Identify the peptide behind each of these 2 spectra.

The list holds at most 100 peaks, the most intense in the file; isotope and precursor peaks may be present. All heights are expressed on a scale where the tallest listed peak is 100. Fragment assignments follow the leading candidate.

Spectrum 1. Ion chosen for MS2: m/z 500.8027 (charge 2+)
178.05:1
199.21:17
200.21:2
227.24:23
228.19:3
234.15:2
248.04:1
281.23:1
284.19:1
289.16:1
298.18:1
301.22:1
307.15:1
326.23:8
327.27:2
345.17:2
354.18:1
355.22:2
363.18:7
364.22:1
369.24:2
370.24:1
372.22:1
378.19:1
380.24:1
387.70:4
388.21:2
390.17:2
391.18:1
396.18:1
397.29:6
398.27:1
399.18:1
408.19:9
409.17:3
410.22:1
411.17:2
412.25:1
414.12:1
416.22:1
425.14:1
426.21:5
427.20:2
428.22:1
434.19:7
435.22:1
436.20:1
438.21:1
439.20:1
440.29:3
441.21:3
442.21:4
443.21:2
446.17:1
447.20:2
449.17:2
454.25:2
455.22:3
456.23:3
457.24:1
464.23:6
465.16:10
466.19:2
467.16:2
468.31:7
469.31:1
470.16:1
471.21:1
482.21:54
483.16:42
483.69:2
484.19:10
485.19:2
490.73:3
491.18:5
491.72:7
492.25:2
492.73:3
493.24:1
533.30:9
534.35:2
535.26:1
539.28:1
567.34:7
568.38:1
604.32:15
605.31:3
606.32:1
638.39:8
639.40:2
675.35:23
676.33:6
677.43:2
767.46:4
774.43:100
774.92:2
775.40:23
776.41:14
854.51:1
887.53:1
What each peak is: 234.15 y2 +SK, 363.18 y3 +E, 533.30 y5 +VA, 604.32 y6 +A, 675.35 y7 +A, 774.43 y8 +V, 887.53 y9 +I, 326.23 b3 +LIV, 397.29 b4 +A, 468.31 b5 +A, 767.46 b8 +VAE, 854.51 b9 +S, 345.17 y3-H2O, 416.22 y4-H2O, 284.19 internal-IVA, 469.31 b5 iso1
Candidates:
1. LIVAAVAESK | confident

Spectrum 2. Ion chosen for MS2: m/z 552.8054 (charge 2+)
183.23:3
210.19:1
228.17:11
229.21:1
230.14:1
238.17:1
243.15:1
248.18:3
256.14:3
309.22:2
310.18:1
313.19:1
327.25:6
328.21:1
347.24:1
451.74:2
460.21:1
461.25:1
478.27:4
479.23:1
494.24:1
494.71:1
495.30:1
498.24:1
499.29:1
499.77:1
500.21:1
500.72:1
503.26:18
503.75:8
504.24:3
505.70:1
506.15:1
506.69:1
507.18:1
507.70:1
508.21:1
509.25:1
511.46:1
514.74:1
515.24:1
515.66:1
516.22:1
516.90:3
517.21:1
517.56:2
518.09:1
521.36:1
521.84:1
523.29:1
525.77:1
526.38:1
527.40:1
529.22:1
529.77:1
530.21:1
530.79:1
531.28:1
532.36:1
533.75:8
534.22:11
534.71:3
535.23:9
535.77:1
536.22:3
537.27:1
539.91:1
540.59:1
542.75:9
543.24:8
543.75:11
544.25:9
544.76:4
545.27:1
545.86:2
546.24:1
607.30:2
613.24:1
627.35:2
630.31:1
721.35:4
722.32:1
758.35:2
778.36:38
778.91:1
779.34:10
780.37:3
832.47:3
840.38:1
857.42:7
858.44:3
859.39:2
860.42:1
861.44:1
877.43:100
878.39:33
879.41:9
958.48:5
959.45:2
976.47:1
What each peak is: 347.24 y3 +VTK, 478.27 y4 +M, 607.30 y5 +E, 721.35 y6 +N, 778.36 y7 +G, 877.43 y8 +V, 503.26 y9²⁺ +K, 228.17 b2 +VK, 327.25 b3 +V, 627.35 b6 +GNE, 758.35 b7 +M, 857.42 b8 +V, 958.48 b9 +T, 230.14 y2-H2O, 461.25 y4-NH3, 859.39 y8-H2O, 860.42 y8-NH3, 309.22 b3-H2O, 861.44 y8-NH3 iso1
Candidates:
1. VKVGNEMVTK | confident

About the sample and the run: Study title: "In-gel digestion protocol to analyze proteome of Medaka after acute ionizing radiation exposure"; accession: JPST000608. Chloroform/methanol/water homogenization, SDS-PAGE, each lane cut into 10 sections, in-gel DTT/iodoacetamide reduction-alkylation and trypsin digestion; nanoLC C18 PepMap 90 min gradient, Orbitrap Fusion, ion-trap CID MS2 top-speed. Enzyme: trypsin.